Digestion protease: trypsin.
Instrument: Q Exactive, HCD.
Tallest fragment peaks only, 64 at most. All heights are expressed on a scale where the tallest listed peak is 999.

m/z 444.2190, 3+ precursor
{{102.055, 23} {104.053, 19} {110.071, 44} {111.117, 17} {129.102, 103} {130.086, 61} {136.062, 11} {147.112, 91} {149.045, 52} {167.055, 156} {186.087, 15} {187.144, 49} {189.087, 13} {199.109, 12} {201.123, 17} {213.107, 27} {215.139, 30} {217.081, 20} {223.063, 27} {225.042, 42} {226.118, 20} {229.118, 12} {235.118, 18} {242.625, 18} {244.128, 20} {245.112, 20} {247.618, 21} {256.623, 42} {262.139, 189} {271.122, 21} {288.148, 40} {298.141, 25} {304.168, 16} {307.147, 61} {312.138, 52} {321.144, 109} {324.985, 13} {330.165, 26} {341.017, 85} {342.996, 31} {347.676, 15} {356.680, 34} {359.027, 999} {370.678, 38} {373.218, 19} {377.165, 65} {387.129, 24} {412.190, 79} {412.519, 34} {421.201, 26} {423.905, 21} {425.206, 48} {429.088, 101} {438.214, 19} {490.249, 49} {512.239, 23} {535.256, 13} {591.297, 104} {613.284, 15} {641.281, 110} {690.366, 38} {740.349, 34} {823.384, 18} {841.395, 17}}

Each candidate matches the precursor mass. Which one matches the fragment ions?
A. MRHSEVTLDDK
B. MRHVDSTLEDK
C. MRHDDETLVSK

Chosen: A (MRHSEVTLDDK). For the b and y ions, the match counts are 19 for A, 6 for B and 4 for C.

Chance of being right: 99%
Ion assignments: immonium E = 102.055, immonium M = 104.053, immonium H = 110.071, y(1)-H2O = 129.102, y(1)-NH3 = 130.086, y(1) = 147.112, int. TL-CO = 187.144, y(3)++ = 189.087, int. VT = 201.123, b(3)++ = 213.107, int. TL = 215.139, int. SE = 217.081, int. EV = 229.118, y(2)-H2O = 244.128, y(2)-NH3 = 245.112, b(4)-H2O++ = 247.618, b(4)++ = 256.623, y(2) = 262.139, b(2)-NH3 = 271.122, b(2) = 288.148, b(5)-H2O++ = 312.138, b(5)++ = 321.144, int. EVT = 330.165, b(6)++ = 370.678, y(3) = 377.165, b(7)++ = 421.201, b(3) = 425.206, prec-H2O+++ = 438.214, y(4) = 490.249, b(4) = 512.239, b(9)++ = 535.256, y(5) = 591.297, a(5) = 613.284, b(5) = 641.281, y(6) = 690.366, b(6) = 740.349, b(7)-H2O = 823.384, b(7) = 841.395